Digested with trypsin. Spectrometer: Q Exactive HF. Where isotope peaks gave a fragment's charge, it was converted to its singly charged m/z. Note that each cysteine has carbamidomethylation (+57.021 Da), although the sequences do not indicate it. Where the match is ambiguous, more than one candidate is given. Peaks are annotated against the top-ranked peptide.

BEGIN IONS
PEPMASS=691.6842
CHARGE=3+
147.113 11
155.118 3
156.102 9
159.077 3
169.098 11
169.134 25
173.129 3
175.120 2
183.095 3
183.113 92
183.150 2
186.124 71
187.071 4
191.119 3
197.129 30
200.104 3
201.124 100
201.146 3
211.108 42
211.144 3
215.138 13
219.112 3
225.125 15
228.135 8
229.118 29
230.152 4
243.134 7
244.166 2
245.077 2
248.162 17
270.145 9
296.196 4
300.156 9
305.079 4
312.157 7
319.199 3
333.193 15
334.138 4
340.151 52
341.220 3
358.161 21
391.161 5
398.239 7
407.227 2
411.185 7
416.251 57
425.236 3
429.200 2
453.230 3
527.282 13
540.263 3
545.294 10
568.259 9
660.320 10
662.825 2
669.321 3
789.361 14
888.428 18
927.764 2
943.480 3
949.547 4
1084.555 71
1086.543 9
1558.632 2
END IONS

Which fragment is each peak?
mz,ion
147.113,y1+
159.077,DA-CO internal
169.098,PA internal
169.134,PV-CO internal
186.124,GK internal
187.071,DA internal
191.119,AF-CO internal
197.129,PV internal
201.124,a2+
211.108,b2-H2O+
215.138,EL-CO internal
219.112,AF internal
225.125,EL-H2O internal
229.118,b2+
230.152,y2-H2O+
243.134,EL internal
245.077,ED internal
248.162,y2+
270.145,PAT internal
296.196,PVV internal
300.156,LDA internal
319.199,y3+
333.193,FGK internal
334.138,DAF internal
340.151,b3-H2O+
358.161,b3+
391.161,DAFG internal
398.239,y4-H2O+
416.251,y4+
429.200,ELDA internal
453.230,b4-H2O+
527.282,y5-H2O+
540.263,PVVED internal
545.294,y5+
568.259,b5-H2O+
660.320,y6+
789.361,y7+
888.428,y8+
1084.555,y10+
1086.543,b10+

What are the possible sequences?
EVELDAFGKPVVEDEPATK
Match probability: 99%
Not ruled out: none found

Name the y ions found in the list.
y1, y2, y3, y4, y5, y6, y7, y8 and y10.

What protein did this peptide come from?
ABC transporter domain-containing protein (SMACR_05099, A0A8S8ZWU8), residues 26 to 44.

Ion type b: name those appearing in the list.
b2, b3 and b10.